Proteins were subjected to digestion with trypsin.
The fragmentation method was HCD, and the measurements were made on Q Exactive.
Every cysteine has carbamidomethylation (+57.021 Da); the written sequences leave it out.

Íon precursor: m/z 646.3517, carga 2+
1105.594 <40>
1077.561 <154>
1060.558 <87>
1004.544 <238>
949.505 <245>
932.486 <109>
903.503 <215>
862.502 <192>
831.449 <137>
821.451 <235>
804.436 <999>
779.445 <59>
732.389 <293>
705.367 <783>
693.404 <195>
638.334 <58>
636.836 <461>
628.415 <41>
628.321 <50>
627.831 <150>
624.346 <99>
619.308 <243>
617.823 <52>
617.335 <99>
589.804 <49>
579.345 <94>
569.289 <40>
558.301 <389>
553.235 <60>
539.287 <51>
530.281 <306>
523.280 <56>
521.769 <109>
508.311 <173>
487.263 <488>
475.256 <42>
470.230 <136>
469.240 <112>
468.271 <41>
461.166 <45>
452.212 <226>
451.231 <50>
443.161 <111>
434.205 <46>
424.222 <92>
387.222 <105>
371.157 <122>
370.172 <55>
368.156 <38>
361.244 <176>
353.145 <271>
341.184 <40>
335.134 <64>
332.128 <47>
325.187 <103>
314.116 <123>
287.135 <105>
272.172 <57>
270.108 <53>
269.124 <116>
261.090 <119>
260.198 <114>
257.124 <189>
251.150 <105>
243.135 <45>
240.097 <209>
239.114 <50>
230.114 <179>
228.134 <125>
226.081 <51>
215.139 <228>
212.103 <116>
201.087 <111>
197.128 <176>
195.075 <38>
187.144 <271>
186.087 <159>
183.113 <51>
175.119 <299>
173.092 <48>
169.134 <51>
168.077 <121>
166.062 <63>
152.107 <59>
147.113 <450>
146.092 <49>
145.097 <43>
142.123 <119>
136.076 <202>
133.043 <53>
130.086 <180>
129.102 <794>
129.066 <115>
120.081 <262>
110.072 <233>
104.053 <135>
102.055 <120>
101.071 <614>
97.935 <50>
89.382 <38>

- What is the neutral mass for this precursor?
  It comes to 1290.689 Da, via (m/z − 1.00728) × 2.

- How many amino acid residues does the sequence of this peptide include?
  The peptide has 11 residues.

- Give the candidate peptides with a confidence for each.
  LTQQQNAFTIK
Confidence: near certain

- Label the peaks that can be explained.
  y1 at 147.11, y2 at 260.20, y3 at 361.24, y4 at 508.31, y5 at 579.35, y6 at 693.40, y7 at 821.45, y8 at 949.51, y8^2 at 475.26, y9 at 1077.56, y9^2 at 539.29, y10^2 at 589.80, b2 at 215.14, y1-18 at 129.10, y1-17 at 130.09, y7-17 at 804.44, y8-17 at 932.49, y9-17 at 1060.56, y9-18^2 at 530.28, b2-18 at 197.13, b3-18 at 325.19, a2 at 187.14, internal NAFT at 434.21, Imm-Q at 101.07, Imm-F at 120.08